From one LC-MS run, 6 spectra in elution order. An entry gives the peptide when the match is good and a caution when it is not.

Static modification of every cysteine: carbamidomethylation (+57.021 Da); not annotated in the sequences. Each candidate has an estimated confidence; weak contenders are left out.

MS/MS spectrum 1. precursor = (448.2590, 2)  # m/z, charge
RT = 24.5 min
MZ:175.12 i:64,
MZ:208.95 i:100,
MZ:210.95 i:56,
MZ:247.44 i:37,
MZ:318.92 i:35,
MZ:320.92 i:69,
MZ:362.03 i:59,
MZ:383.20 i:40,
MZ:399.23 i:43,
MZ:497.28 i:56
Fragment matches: none made
ID: no reliable match

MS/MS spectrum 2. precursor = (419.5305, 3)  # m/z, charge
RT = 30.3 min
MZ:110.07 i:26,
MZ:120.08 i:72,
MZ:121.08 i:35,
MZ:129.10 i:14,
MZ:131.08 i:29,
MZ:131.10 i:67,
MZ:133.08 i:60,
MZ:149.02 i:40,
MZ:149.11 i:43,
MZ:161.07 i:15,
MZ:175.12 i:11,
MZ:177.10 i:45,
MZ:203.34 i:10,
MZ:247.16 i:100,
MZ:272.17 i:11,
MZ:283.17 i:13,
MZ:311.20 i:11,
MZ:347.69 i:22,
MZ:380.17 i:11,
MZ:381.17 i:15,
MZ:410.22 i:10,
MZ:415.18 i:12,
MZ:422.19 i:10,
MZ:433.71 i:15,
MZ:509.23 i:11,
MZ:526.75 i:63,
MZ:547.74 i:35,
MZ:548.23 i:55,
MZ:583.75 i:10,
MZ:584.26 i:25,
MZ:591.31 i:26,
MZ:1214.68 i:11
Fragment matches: 175.12 y1 +R | 272.17 y2 +P | 283.17 y4^2+ +HR | 347.69 y5^2+ +E | 433.71 y7^2+ +GD | 526.75 y9^2+ +GE | 177.10 a2 | 110.07 immonium H | 120.08 immonium F
ID: GFGEGDEHRPR (0.95)
Precursor mass error: +0.2 ppm; Species: Physcomitrium patens

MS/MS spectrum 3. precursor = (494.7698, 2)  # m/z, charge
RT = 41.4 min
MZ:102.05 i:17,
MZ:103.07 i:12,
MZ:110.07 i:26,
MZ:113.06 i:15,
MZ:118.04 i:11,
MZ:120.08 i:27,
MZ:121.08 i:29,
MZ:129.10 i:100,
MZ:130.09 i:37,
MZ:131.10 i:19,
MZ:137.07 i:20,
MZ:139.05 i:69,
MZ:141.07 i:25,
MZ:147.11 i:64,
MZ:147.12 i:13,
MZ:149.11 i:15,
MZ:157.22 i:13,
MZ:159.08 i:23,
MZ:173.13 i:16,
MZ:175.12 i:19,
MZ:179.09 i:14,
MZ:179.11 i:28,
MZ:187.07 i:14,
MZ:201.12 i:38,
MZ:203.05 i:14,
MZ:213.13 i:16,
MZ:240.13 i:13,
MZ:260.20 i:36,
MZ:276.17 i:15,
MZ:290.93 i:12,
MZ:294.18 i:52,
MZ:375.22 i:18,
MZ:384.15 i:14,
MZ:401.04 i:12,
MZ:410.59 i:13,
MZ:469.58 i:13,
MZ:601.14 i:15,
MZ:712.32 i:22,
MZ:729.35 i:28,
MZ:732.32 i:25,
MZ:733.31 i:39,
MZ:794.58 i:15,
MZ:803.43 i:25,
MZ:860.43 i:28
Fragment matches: 147.11 y1 +K | 260.20 y2 +L | 375.22 y3 +D | 860.43 y7 | 129.10 y1-H2O | 130.09 y1-NH3 | 240.13 b2-H2O | 712.32 b6-NH3 | 102.05 immonium E
ID: KEDIQDLK (0.75)

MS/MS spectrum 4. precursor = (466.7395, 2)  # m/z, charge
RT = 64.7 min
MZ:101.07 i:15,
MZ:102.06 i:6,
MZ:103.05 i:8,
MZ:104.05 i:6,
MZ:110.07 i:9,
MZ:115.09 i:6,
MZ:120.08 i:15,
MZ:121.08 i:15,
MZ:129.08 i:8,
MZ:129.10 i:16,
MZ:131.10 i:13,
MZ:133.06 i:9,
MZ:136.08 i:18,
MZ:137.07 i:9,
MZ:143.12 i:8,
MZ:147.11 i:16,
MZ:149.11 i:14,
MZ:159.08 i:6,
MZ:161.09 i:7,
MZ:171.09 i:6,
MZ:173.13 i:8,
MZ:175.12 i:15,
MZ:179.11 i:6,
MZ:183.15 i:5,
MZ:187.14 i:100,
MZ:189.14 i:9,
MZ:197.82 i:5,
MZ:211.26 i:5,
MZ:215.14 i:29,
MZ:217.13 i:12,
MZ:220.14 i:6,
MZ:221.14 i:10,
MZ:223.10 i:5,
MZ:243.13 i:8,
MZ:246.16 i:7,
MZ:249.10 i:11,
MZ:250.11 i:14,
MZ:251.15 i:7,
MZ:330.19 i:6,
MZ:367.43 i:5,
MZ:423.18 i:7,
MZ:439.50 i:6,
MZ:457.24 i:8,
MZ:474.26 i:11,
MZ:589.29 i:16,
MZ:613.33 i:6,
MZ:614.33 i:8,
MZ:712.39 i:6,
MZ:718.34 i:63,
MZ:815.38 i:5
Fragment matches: 175.12 y1 +R | 246.16 y2 +A | 474.26 y4 +EV | 589.29 y5 +D | 718.34 y6 +E | 215.14 b2 +TL | 457.24 y4-NH3 | 187.14 a2 | 102.06 immonium E
ID: TLEDEVAR (0.90)
Precursor mass error: +3.6 ppm; Species: Physcomitrium patens

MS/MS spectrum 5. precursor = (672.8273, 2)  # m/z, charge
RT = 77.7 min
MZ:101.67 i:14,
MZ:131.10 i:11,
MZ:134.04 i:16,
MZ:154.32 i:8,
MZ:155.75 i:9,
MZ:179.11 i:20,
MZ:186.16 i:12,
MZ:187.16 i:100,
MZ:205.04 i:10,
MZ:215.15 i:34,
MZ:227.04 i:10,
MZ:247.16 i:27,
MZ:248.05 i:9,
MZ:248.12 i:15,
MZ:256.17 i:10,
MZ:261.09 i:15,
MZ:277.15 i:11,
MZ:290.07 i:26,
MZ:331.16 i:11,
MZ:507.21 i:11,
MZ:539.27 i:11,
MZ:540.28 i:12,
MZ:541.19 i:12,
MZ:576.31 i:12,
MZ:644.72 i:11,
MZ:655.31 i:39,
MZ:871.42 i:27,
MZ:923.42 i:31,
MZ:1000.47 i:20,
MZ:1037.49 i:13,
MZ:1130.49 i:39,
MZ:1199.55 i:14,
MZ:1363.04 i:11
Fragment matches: none made
ID: no confident match

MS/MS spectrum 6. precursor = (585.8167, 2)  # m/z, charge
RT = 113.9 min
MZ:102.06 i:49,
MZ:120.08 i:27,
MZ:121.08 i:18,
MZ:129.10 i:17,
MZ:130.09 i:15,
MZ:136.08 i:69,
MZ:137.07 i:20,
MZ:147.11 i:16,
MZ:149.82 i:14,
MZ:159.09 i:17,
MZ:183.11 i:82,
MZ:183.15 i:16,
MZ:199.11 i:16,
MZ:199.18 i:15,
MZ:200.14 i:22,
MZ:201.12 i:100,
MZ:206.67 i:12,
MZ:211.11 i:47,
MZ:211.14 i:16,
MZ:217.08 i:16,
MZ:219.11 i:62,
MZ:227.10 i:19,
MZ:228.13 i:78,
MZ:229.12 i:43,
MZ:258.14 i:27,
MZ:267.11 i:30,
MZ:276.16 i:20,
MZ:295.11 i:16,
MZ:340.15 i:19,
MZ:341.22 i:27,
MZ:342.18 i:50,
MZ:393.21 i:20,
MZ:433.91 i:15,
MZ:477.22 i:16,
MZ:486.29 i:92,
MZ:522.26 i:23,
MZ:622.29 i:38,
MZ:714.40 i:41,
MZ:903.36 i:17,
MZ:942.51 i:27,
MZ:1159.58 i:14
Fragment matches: 147.11 y1 +K | 276.16 y2 +E | 486.29 y4 +PI | 714.40 y6 +EV | 942.51 y8 +EV | 229.12 b2 +EV | 129.10 y1-H2O | 130.09 y1-NH3 | 258.14 y2-H2O | 211.11 b2-H2O | 340.15 b3-H2O | 102.06 a1 | 201.12 a2
ID: EVEVEVPIEK (0.95)
Precursor mass error: +0.7 ppm; Species: Physcomitrium patens

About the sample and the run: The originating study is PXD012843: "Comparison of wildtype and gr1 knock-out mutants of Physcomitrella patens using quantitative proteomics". Sampled organism(s): Physcomitrium patens. Enzyme used for proteolysis: trypsin. Mass spectrometer Q Exactive, fragmentation HCD.